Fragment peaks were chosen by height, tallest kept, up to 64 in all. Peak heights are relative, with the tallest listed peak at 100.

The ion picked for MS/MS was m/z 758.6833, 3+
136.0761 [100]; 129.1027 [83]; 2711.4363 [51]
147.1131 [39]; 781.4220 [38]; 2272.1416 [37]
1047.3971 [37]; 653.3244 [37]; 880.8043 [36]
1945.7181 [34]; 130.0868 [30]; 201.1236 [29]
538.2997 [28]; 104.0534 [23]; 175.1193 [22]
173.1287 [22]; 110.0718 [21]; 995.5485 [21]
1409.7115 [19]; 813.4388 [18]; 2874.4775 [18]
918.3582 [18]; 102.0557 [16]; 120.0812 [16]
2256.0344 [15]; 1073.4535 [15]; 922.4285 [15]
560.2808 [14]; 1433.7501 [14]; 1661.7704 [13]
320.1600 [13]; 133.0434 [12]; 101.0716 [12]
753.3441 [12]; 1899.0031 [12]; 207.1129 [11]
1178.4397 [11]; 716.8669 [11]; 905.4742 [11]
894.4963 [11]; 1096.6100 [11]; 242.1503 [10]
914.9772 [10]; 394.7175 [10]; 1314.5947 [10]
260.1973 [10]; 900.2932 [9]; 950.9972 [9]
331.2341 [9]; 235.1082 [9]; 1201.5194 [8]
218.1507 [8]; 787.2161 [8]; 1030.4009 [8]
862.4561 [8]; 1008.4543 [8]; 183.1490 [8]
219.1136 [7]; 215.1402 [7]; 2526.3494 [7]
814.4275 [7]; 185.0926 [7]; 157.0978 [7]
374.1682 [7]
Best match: FH(+57.02)SSESGEEMTTLKDYVTR, probability 0.60; alternatively FHSSE(+57.02)SGEEMTTLKDYVTR, probability 0.05; alternatively FHSSESGE(+57.02)EMTTLKDYVTR, probability 0.05; alternatively anything else, probability 0.30
These differ only in where the modification sits.
Peak identities for the first candidate:
m/z 175.1193: y1
m/z 538.2997: y4
m/z 653.3244: y5
m/z 781.4220: y6
m/z 894.4963: y7
m/z 995.5485: y8
m/z 1096.6100: y9
m/z 918.3582: b8
m/z 1047.3971: b9
m/z 1178.4397: b10
m/z 102.0557: Imm-E
m/z 104.0534: Imm-M
m/z 110.0718: Imm-H
m/z 120.0812: Imm-F
m/z 136.0761: Imm-Y

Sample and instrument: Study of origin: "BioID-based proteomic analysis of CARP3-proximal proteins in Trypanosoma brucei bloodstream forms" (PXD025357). Origin (species): Trypanosoma brucei. The sample: material: cells; time: bloodstream form. Digestion protease: trypsin. MS instrument: Q Exactive. Fragment peaks have been charge-reduced to 1+ wherever their charge could be determined.